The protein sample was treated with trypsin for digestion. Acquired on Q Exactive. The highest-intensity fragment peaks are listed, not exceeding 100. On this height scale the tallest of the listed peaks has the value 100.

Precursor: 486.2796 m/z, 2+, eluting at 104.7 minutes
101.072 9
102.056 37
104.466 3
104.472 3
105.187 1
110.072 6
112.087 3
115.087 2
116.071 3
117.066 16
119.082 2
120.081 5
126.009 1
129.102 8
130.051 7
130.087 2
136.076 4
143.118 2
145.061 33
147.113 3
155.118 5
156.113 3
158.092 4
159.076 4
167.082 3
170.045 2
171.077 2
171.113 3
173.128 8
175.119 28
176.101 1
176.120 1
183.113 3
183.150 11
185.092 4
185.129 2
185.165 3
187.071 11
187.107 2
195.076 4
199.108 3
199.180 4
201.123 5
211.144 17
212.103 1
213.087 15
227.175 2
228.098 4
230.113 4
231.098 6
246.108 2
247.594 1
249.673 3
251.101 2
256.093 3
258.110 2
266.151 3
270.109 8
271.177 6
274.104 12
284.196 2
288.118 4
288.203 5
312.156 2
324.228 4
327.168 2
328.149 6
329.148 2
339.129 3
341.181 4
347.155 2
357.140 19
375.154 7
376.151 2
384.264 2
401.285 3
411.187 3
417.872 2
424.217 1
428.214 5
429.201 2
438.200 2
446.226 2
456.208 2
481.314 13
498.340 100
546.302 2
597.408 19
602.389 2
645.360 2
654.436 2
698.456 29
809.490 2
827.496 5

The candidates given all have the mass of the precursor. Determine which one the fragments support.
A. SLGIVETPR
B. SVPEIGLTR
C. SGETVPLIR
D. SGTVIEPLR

(C)
b and y ions that find a matching peak: 2 for A, 2 for B, 11 for C and 5 for D.

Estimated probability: 0.99
Fragment assignments: {"Imm-E": 102.056, "Imm-R-NH3": 112.087, "a(2)": 117.066, "b(2)": 145.061, "y(1)-NH3": 158.092, "internal GE-CO": 159.076, "internal TV-CO": 173.128, "y(1)": 175.119, "y(1) M+1": 176.120, "internal TV-H2O": 183.113, "internal PL-CO": 183.150, "internal GE": 187.071, "internal LI-CO": 199.180, "internal TV": 201.123, "internal PL": 211.144, "internal ET-H2O": 213.087, "internal LI": 227.175, "internal ET": 231.098, "a(3)": 246.108, "y(4)^2": 249.673, "b(3)-H2O": 256.093, "internal GET-H2O": 270.109, "y(2)-NH3": 271.177, "b(3)": 274.104, "internal GET": 288.118, "y(2)": 288.203, "internal PLI": 324.228, "a(4)": 347.155, "b(4)-H2O": 357.140, "b(4)": 375.154, "y(3)-NH3": 384.264, "y(3)": 401.285, "b(5)-H2O": 456.208, "y(4)-NH3": 481.314, "y(4)": 498.340, "y(5)": 597.408, "y(6)": 698.456, "y(7)-H2O": 809.490, "y(7)": 827.496}